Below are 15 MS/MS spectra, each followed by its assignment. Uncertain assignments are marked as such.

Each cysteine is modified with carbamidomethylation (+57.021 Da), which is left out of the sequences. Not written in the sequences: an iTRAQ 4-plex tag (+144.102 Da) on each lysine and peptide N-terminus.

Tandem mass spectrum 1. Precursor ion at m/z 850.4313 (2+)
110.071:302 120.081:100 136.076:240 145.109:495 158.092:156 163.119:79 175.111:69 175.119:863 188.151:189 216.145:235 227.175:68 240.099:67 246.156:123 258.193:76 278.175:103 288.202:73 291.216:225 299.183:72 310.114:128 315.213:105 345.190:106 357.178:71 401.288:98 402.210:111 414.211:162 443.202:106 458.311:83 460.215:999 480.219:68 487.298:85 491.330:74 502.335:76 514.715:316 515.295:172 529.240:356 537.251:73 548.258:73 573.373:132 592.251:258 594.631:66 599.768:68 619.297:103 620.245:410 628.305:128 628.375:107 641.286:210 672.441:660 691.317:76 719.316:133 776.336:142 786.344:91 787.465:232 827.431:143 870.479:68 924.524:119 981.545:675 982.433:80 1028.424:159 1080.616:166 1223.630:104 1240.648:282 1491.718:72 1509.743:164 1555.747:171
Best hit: AT(+27.99)DCVGHDVATLLR, 90%
Bond coverage: 13 of 13
Peak annotations:
| m/z | ion |
|---|---|
| 110.07 | imm(H) |
| 145.11 | tag ion |
| 158.09 | y(1)-NH3 |
| 175.12 | y(1) |
| 188.15 | a(1) |
| 216.15 | b(1) |
| 227.18 | internal LL |
| 288.20 | y(2) |
| 310.11 | internal GHD |
| 345.19 | b(2) |
| 401.29 | y(3) |
| 460.22 | b(3) |
| 502.34 | y(4) |
| 514.72 | b(8)++ |
| 573.37 | y(5) |
| 592.25 | a(4) |
| 599.77 | b(10)++ |
| 620.25 | b(4) |
| 641.29 | b(11)-H2O++ |
| 672.44 | y(6) |
| 691.32 | a(5) |
| 719.32 | b(5) |
| 776.34 | b(6) |
| 787.47 | y(7) |
| 924.52 | y(8) |
| 981.55 | y(9) |
| 1028.42 | b(8) |
| 1080.62 | y(10) |
| 1223.63 | y(11)-NH3 |
| 1240.65 | y(11) |

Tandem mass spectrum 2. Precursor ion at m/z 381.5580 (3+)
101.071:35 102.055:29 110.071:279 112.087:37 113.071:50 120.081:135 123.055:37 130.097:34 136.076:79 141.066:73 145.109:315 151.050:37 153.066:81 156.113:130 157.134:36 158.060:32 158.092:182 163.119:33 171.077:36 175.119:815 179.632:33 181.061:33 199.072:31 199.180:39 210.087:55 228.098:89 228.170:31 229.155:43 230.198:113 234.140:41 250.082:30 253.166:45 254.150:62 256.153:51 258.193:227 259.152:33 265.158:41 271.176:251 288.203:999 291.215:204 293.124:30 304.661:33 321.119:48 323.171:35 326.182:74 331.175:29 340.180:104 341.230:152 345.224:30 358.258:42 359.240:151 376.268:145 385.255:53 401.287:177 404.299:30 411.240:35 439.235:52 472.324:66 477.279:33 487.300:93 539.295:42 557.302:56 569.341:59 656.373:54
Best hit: ITQSN(-17.03)AILR, 40%; else ITQ(-17.03)SNAILR, 10%; else none of these, 50%
Too few site-determining ions to place the modification firmly.
Peak annotations for the leading candidate:
| m/z | ion |
|---|---|
| 101.07 | imm(Q) |
| 112.09 | imm(R-NH3) |
| 145.11 | tag ion |
| 158.09 | y(1)-NH3 |
| 175.12 | y(1) |
| 230.20 | a(1) |
| 258.19 | b(1) |
| 271.18 | y(2)-NH3 |
| 288.20 | y(2) |
| 341.23 | b(2)-H2O |
| 359.24 | b(2) |
| 401.29 | y(3) |
| 472.32 | y(4) |
| 487.30 | b(3) |
| 557.30 | b(4)-NH3 |
| 569.34 | y(5) |
| 656.37 | y(6) |

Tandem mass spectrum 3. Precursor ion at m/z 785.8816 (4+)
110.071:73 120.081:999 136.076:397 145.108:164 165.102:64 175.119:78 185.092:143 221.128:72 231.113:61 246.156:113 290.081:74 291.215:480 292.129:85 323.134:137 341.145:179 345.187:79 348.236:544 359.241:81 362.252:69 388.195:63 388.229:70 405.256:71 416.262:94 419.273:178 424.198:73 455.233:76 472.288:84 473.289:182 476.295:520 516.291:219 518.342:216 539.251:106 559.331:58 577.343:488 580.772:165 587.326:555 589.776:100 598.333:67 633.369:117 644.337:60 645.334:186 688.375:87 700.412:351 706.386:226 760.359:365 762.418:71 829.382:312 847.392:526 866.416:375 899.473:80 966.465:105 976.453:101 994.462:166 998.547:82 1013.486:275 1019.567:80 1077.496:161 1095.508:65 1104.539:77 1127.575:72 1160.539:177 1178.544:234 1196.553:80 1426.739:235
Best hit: ATAQALYQLSEDADNCITMHEN(+0.98)GAVK with an M+1 precursor, 80%; else none of these, 20%
Peak annotations:
| m/z | ion |
|---|---|
| 110.07 | imm(H) |
| 136.08 | imm(Y) |
| 145.11 | tag ion |
| 291.22 | y(1) |
| 388.23 | b(3) |
| 516.29 | b(4) |
| 518.34 | y(4) |
| 559.33 | a(5) |
| 587.33 | b(5) |
| 633.37 | y(5) |
| 700.41 | b(6) |
| 762.42 | y(6) |
| 899.47 | y(7) |
| 1013.49 | y(8)-NH3 |

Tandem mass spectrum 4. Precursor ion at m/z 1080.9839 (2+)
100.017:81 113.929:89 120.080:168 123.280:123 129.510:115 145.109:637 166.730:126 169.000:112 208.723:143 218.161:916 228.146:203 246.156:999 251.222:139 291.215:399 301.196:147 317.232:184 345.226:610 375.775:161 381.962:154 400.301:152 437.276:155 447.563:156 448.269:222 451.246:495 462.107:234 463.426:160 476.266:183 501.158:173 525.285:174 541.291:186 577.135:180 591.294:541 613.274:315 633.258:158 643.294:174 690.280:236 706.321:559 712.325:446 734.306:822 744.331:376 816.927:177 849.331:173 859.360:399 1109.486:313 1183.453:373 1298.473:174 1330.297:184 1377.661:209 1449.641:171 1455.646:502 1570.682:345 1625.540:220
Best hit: TVMDDFAQFLDTCCK + a sodium ion in place of a proton (+21.982 Da) (site open), 90%
Peak annotations:
| m/z | ion |
|---|---|
| 120.08 | imm(F) |
| 145.11 | tag ion |
| 218.16 | a(1) |
| 246.16 | b(1) |
| 291.22 | y(1) |
| 317.23 | a(2) |
| 345.23 | b(2) |
| 448.27 | a(3) |
| 451.25 | y(2) |
| 476.27 | b(3) |
| 591.29 | b(4) |
| 706.32 | b(5) |
| 712.33 | y(4) |
| 849.33 | y(5) |
| 1109.49 | y(7) |
| 1449.64 | b(11) |
| 1455.65 | y(10) |
| 1570.68 | y(11) |

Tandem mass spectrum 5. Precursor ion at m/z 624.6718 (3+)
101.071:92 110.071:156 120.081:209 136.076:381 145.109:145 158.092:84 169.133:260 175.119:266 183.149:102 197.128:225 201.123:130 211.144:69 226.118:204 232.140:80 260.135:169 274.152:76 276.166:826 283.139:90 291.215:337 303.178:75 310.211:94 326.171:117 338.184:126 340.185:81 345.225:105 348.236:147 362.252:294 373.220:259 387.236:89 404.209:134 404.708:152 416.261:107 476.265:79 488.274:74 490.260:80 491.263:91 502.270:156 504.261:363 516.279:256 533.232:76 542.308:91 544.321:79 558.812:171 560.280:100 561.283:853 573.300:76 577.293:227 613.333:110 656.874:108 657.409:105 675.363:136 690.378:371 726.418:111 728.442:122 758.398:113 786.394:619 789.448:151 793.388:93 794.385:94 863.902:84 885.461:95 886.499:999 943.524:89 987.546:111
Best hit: DIMGPQVTPVLSVDTR, 99%
Bond coverage: 13 of 15
Peak annotations:
| m/z | ion |
|---|---|
| 101.07 | imm(Q) |
| 145.11 | tag ion |
| 158.09 | y(1)-NH3 |
| 169.13 | internal PV-CO |
| 175.12 | y(1) |
| 197.13 | internal PV |
| 201.12 | internal VT |
| 226.12 | internal PQ |
| 232.14 | a(1) |
| 260.14 | b(1) |
| 276.17 | y(2) |
| 283.14 | internal GPQ |
| 310.21 | internal PVL |
| 345.23 | a(2) |
| 373.22 | b(2) |
| 476.27 | a(3) |
| 490.26 | y(4) |
| 504.26 | b(3) |
| 561.28 | b(4) |
| 577.29 | y(5) |
| 690.38 | y(6) |
| 758.40 | a(6) |
| 786.39 | b(6) |
| 789.45 | y(7) |
| 885.46 | b(7) |
| 886.50 | y(8) |
| 987.55 | y(9) |

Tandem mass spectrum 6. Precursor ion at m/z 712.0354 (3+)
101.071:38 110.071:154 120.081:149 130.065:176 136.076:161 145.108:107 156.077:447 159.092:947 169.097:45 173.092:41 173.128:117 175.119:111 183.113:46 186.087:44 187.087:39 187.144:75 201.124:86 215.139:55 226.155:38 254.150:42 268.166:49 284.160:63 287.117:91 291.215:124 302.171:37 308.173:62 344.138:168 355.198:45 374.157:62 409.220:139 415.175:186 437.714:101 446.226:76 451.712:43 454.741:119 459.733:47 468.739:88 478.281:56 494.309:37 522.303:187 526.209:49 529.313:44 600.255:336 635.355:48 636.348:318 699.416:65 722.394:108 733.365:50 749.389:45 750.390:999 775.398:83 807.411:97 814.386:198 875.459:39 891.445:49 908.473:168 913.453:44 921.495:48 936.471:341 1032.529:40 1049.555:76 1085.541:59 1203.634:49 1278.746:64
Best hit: YTLNNWLATVTLGQAGMH, 99%
Bond coverage: 14 of 17
Peak annotations:
| m/z | ion |
|---|---|
| 101.07 | imm(Q) |
| 110.07 | imm(H) |
| 136.08 | imm(Y) |
| 145.11 | tag ion |
| 156.08 | y(1) |
| 159.09 | imm(W) |
| 173.09 | internal AT |
| 173.13 | internal TV-CO |
| 183.11 | internal TV-H2O |
| 186.09 | internal GQ |
| 187.14 | internal TL-CO |
| 201.12 | internal TV |
| 215.14 | internal TL |
| 284.16 | internal TVT-H2O |
| 287.12 | y(2) |
| 302.17 | internal TVT |
| 308.17 | b(1) |
| 344.14 | y(3) |
| 409.22 | b(2) |
| 415.18 | y(4) |
| 494.31 | a(3) |
| 522.30 | b(3) |
| 526.21 | y(5)-NH3 |
| 600.26 | y(6) |
| 636.35 | b(4) |
| 722.39 | a(5) |
| 733.37 | b(5)-NH3 |
| 750.39 | b(5) |
| 814.39 | y(8) |
| 908.47 | a(6) |
| 913.45 | y(9) |
| 936.47 | b(6) |
| 1032.53 | b(7)-NH3 |
| 1049.56 | b(7) |
| 1085.54 | y(11) |
| 1203.63 | b(9)-H2O |

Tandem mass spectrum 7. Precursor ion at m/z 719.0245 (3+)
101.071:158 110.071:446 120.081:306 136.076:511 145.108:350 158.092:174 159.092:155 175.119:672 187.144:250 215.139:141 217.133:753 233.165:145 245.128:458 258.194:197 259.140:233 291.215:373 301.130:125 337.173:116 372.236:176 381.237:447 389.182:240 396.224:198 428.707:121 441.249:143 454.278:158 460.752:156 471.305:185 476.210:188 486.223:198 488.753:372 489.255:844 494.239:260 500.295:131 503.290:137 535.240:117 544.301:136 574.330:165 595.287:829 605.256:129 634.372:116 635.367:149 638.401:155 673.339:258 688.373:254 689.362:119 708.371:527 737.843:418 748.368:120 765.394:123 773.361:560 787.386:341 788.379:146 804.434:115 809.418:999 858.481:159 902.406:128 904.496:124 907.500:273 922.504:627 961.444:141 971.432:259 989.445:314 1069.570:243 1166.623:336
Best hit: VHYENN(+0.98)SPFLTITSMTR, 75%; else VHYEN(+0.98)NSPFLTITSMTR, 20%
Too few site-determining ions to place the modification firmly.
Peak annotations for the leading candidate:
| m/z | ion |
|---|---|
| 110.07 | imm(H) |
| 120.08 | imm(F) |
| 136.08 | imm(Y) |
| 145.11 | tag ion |
| 158.09 | y(1)-NH3 |
| 175.12 | y(1) |
| 187.14 | internal LT-CO |
| 215.14 | internal LT |
| 217.13 | internal PF-CO |
| 245.13 | internal PF |
| 259.14 | y(2)-NH3 |
| 301.13 | internal HY |
| 337.17 | b(4)++ |
| 381.24 | b(2) |
| 486.22 | b(7)-H2O++ |
| 494.24 | y(4) |
| 535.24 | b(8)-NH3++ |
| 544.30 | b(3) |
| 595.29 | y(5) |
| 673.34 | b(4) |
| 708.37 | y(6) |
| 787.39 | b(5) |
| 809.42 | y(7) |
| 902.41 | b(6) |
| 904.50 | y(8)-H2O |
| 922.50 | y(8) |
| 961.44 | a(7) |
| 971.43 | b(7)-H2O |
| 989.45 | b(7) |
| 1069.57 | y(9) |
| 1166.62 | y(10) |

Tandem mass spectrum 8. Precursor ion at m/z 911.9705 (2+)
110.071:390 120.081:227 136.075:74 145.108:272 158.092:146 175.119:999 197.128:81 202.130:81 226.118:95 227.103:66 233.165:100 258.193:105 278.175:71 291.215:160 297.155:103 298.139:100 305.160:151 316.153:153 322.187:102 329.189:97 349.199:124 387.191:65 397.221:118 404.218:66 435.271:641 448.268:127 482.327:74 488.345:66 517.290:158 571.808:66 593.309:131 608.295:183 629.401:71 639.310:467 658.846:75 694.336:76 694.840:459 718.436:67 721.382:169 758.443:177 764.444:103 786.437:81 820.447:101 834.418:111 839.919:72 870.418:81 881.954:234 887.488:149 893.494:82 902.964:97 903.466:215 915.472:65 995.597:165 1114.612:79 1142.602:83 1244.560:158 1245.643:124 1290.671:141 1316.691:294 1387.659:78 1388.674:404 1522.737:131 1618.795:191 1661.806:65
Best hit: AKFEELNMDLFR with a sodium ion in place of a proton (+21.982 Da); the site is not settled, 90%
Peak annotations:
| m/z | ion |
|---|---|
| 120.08 | imm(F) |
| 145.11 | tag ion |
| 158.09 | y(1)-NH3 |
| 175.12 | y(1) |
| 305.16 | y(2)-NH3 |
| 322.19 | y(2) |
| 435.27 | y(3) |
| 488.35 | b(2) |
| 571.81 | b(7)++ |
| 694.84 | b(9)++ |
| 758.44 | a(4) |
| 786.44 | b(4) |
| 887.49 | a(5) |
| 902.96 | precursor-H2O++ |
| 903.47 | precursor-NH3++ |
| 915.47 | b(5) |
| 1114.61 | a(7) |
| 1142.60 | b(7) |
| 1388.67 | b(9) |

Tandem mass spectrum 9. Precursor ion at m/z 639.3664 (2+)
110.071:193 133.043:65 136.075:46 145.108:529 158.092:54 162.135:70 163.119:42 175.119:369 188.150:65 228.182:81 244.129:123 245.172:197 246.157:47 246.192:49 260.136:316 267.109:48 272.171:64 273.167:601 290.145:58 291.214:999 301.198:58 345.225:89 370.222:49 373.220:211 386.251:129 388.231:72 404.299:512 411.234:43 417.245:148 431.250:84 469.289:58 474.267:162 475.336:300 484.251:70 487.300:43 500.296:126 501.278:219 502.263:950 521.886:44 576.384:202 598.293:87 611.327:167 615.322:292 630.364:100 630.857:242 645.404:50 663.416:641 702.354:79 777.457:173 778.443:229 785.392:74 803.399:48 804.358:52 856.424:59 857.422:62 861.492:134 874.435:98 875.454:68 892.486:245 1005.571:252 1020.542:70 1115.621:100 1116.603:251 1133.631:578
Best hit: QLNN(+0.98)STALK, 80%; else QLN(+0.98)NSTALK, 20%
Too few site-determining ions to place the modification firmly.
Peak annotations for the leading candidate:
| m/z | ion |
|---|---|
| 145.11 | tag ion |
| 245.17 | a(1) |
| 273.17 | b(1) |
| 291.21 | y(1) |
| 386.25 | b(2) |
| 404.30 | y(2) |
| 475.34 | y(3) |
| 500.30 | b(3) |
| 576.38 | y(4) |
| 598.29 | b(4)-NH3 |
| 615.32 | b(4) |
| 630.36 | precursor-H2O++ |
| 630.86 | precursor-NH3++ |
| 645.40 | y(5)-H2O |
| 663.42 | y(5) |
| 702.35 | b(5) |
| 778.44 | y(6) |
| 785.39 | b(6)-H2O |
| 803.40 | b(6) |
| 856.42 | b(7)-H2O |
| 857.42 | b(7)-H2O isotope |
| 874.44 | b(7) |
| 875.45 | y(7)-NH3 |
| 892.49 | y(7) |
| 1005.57 | y(8) |

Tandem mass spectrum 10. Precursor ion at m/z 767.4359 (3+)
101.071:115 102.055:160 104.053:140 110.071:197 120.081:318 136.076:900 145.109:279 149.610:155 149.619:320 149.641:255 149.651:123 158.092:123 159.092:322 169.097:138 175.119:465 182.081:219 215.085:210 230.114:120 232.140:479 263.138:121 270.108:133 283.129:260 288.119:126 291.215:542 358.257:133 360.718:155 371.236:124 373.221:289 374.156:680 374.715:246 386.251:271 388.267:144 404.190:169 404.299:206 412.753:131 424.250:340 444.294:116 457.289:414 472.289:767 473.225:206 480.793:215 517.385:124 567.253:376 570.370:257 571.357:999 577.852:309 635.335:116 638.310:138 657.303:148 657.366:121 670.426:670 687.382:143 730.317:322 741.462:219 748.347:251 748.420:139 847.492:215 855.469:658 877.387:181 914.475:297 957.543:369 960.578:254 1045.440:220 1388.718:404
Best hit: AHPQGLVLVTDAVPALGLGN(+0.98)GR, 85%; else none of these, 15%
Bond coverage: 9 of 21
Peak annotations:
| m/z | ion |
|---|---|
| 101.07 | imm(Q) |
| 110.07 | imm(H) |
| 145.11 | tag ion |
| 158.09 | y(1)-NH3 |
| 175.12 | y(1) |
| 232.14 | y(2) |
| 270.11 | internal TDA-H2O |
| 288.12 | internal TDA |
| 374.72 | b(6)++ |
| 404.19 | y(4) |
| 424.25 | b(7)++ |
| 480.79 | b(8)++ |
| 635.34 | b(5) |
| 687.38 | y(7) |
| 748.42 | b(6) |
| 847.49 | b(7) |
| 855.47 | y(9) |
| 960.58 | b(8) |

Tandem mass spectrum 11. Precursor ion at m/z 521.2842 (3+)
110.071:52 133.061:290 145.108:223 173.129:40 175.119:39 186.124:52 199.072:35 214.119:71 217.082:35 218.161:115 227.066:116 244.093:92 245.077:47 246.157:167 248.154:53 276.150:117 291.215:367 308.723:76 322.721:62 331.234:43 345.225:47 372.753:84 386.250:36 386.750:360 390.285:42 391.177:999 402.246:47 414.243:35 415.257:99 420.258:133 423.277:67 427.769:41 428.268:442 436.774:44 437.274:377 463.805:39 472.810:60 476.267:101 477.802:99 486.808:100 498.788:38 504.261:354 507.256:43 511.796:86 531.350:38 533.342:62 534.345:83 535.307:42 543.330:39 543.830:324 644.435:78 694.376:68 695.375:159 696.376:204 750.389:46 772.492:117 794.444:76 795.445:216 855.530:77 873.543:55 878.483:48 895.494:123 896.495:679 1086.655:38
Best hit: KNLQTVNVDEN, 99%
Bond coverage: 7 of 10
Peak annotations:
| m/z | ion |
|---|---|
| 133.06 | y(1) |
| 145.11 | tag ion |
| 244.09 | y(2)-H2O |
| 245.08 | y(2)-NH3 |
| 322.72 | b(3)++ |
| 386.75 | b(4)++ |
| 428.27 | b(5)-H2O++ |
| 437.27 | b(5)++ |
| 477.80 | b(6)-H2O++ |
| 486.81 | b(6)++ |
| 531.35 | b(2) |
| 543.83 | b(7)++ |
| 644.44 | b(3) |
| 772.49 | b(4) |
| 855.53 | b(5)-H2O |
| 873.54 | b(5) |
| 1086.66 | b(7) |

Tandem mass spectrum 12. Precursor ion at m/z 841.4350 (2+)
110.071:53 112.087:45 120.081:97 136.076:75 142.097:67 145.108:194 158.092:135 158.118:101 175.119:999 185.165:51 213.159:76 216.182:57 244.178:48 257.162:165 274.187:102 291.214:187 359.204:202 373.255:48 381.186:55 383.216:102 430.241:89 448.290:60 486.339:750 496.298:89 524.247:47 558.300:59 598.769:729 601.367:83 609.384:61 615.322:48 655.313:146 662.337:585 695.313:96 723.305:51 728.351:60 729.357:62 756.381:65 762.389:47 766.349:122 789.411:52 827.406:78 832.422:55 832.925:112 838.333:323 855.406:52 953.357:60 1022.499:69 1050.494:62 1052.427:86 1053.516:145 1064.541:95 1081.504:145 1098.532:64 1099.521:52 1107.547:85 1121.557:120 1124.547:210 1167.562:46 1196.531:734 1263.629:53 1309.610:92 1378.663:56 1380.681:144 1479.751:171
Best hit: VDAQGFAPEDLVVR + a sodium ion in place of a proton (+21.982 Da) (site open), 90%
Peak annotations:
| m/z | ion |
|---|---|
| 112.09 | imm(R-NH3) |
| 120.08 | imm(F) |
| 145.11 | tag ion |
| 158.09 | y(1)-NH3 |
| 175.12 | y(1) |
| 185.17 | internal LV-CO |
| 213.16 | internal LV |
| 216.18 | a(1) |
| 244.18 | b(1) |
| 257.16 | y(2)-NH3 |
| 274.19 | y(2) |
| 359.20 | b(2) |
| 373.26 | y(3) |
| 430.24 | b(3) |
| 486.34 | y(4) |
| 558.30 | b(4) |
| 601.37 | y(5) |
| 615.32 | b(5) |
| 662.34 | y(12)++ |
| 762.39 | b(6) |
| 832.42 | precursor-H2O++ |
| 832.93 | precursor-NH3++ |
| 1053.52 | a(9) |
| 1081.50 | b(9) |
| 1107.55 | y(10)-NH3 |
| 1196.53 | b(10) |
| 1309.61 | b(11) |

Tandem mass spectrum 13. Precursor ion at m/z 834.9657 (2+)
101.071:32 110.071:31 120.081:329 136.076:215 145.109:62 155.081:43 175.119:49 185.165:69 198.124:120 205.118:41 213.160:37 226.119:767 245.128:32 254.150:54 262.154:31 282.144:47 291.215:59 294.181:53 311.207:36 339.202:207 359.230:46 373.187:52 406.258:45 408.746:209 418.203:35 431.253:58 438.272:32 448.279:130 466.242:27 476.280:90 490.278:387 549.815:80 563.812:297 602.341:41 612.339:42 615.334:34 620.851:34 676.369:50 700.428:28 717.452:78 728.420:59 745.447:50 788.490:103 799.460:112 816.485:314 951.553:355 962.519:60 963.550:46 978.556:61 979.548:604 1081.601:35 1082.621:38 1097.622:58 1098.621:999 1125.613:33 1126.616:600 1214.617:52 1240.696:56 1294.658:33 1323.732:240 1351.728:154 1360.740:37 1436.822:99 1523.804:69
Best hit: FRPSIAYFPQIVS, 99%
Bond coverage: 8 of 12
Peak annotations:
| m/z | ion |
|---|---|
| 101.07 | imm(Q) |
| 120.08 | imm(F) |
| 136.08 | imm(Y) |
| 145.11 | tag ion |
| 185.17 | internal IV-CO |
| 198.12 | internal PQ-CO |
| 205.12 | y(2) |
| 213.16 | internal IV |
| 226.12 | internal PQ |
| 245.13 | internal FP |
| 339.20 | internal PQI |
| 373.19 | internal FPQ |
| 408.75 | b(6)++ |
| 431.25 | b(2)-NH3 |
| 438.27 | internal PQIV |
| 448.28 | b(2) |
| 490.28 | b(7)++ |
| 563.81 | b(8)++ |
| 612.34 | b(9)++ |
| 615.33 | b(4)-NH3 |
| 676.37 | b(10)++ |
| 717.45 | a(5) |
| 728.42 | b(5)-NH3 |
| 745.45 | b(5) |
| 788.49 | a(6) |
| 799.46 | b(6)-NH3 |
| 816.49 | b(6) |
| 951.55 | a(7) |
| 962.52 | b(7)-NH3 |
| 979.55 | b(7) |
| 1098.62 | a(8) |
| 1126.62 | b(8) |
| 1323.73 | a(10) |
| 1351.73 | b(10) |

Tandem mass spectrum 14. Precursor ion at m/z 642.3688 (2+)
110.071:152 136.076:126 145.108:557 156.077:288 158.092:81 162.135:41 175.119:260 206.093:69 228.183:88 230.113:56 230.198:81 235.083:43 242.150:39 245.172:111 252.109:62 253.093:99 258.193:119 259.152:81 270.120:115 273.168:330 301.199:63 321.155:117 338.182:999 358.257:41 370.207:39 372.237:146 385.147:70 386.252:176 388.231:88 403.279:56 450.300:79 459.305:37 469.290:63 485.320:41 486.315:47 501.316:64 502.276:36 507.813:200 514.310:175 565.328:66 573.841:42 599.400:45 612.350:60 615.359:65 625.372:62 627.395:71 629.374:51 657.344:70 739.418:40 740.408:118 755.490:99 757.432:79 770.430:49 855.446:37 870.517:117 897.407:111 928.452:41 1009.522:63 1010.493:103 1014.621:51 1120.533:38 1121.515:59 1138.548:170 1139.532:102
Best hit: IQQLKN(+0.98)NH, 99%
Bond coverage: 7 of 7
Peak annotations:
| m/z | ion |
|---|---|
| 110.07 | imm(H) |
| 145.11 | tag ion |
| 156.08 | y(1) |
| 230.20 | a(1) |
| 252.11 | y(2)-H2O |
| 253.09 | y(2)-NH3 |
| 258.19 | b(1) |
| 270.12 | y(2) |
| 358.26 | a(2) |
| 370.21 | internal QQL |
| 385.15 | y(3) |
| 386.25 | b(2) |
| 450.30 | b(5)++ |
| 486.32 | a(3) |
| 501.32 | internal LKN(+0.98) |
| 502.28 | internal KN(+0.98)N |
| 507.81 | b(6)++ |
| 514.31 | b(3) |
| 599.40 | a(4) |
| 615.36 | internal LKN(+0.98)N |
| 627.40 | b(4) |
| 629.37 | internal QLKN(+0.98) |
| 657.34 | y(4) |
| 770.43 | y(5) |
| 1009.52 | y(7)-NH3 |
| 1014.62 | b(6) |

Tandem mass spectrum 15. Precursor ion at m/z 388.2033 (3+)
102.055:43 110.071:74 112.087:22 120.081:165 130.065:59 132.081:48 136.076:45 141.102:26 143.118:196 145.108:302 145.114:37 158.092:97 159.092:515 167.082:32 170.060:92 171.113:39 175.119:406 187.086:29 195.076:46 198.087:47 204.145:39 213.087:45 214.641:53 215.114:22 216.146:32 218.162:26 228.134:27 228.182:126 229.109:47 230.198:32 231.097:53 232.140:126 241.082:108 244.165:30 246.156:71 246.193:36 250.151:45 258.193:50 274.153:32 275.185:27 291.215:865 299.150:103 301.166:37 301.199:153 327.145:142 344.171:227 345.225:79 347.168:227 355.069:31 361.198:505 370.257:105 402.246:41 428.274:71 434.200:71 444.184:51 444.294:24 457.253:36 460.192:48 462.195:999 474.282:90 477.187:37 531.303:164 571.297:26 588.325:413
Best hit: SN(+0.98)DIGGLWR, 99%
Bond coverage: 8 of 8
Peak annotations:
| m/z | ion |
|---|---|
| 112.09 | imm(R-NH3) |
| 143.12 | internal IG-CO |
| 145.11 | tag ion |
| 158.09 | y(1)-NH3 |
| 159.09 | imm(W) |
| 171.11 | internal IG |
| 175.12 | y(1) |
| 204.15 | a(1) |
| 228.13 | internal IGG |
| 232.14 | b(1) |
| 344.17 | y(2)-NH3 |
| 347.17 | b(2) |
| 361.20 | y(2) |
| 434.20 | a(3) |
| 444.18 | b(3)-H2O |
| 457.25 | y(3)-NH3 |
| 462.20 | b(3) |
| 474.28 | y(3) |
| 531.30 | y(4) |
| 571.30 | y(5)-NH3 |
| 588.33 | y(5) |

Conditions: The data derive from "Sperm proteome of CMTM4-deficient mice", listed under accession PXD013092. The sample material stems from Mus musculus. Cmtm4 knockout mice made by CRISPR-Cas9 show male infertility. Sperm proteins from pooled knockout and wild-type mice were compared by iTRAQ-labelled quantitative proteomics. Sample conditions: material: sperm; itraq mix: Cmtm4 knockout and wild type. Digestion of the proteins employed trypsin. Acquisition was done on Q Exactive.